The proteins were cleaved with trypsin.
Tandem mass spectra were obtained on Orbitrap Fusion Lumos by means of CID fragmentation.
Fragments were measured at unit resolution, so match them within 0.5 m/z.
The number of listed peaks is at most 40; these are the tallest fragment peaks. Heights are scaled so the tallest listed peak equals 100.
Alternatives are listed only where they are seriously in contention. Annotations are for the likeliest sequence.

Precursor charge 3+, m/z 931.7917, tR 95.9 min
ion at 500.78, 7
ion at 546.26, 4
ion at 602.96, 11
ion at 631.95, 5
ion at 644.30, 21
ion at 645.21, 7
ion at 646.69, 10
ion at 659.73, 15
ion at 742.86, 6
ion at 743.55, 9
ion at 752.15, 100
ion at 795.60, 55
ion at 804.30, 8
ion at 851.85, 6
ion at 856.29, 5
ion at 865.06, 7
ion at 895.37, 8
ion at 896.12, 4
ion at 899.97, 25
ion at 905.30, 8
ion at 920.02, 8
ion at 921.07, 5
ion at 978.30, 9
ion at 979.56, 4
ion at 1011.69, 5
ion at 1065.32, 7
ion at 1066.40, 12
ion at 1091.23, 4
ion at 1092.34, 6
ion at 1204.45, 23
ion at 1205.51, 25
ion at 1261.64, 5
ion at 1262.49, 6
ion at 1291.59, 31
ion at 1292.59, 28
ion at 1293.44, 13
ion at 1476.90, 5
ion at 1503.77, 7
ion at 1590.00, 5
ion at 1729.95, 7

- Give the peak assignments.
  644.30 [y4], 804.30 [y5 +C(+57.02)], 905.30 [y6 +T], 1065.32 [y7 +C(+57.02)], 1261.64 [y9 +PV], 659.73 [y10++ +G], 752.15 [y12++ +PS], 795.60 [y13++ +S], 851.85 [y14++ +L], 978.30 [b5], 546.26 [b6++ +L], 1204.45 [b7 +L], 602.96 [b7++], 1291.59 [b8 +S], 646.69 [b8++], 865.06 [b13++], 742.86 [y12-H2O++], 979.56 [y16-H2O++], 1066.40 [b16-H2O++], 645.21 [y4 13C], 1292.59 [b8 13C]

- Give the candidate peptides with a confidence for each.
  (+229.16)-C(+57.02)EWLC(+57.02)LLSPSGPVC(+57.02)TC(+57.02)PNGK(+229.16) (secure, 99%)

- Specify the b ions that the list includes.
  b5, b6, b7, b8 and b13.

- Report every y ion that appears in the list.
  y4, y5, y6, y7, y9, y10, y12, y13 and y14.

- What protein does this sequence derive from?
  Prolow-density lipoprotein receptor-related protein 1 (Lrp1, Q91ZX7), residues 4157 to 4176.

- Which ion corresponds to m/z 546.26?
  Peak m/z 546.26 -> b6++: the first 6 residues (CEWLCL), charge 2+.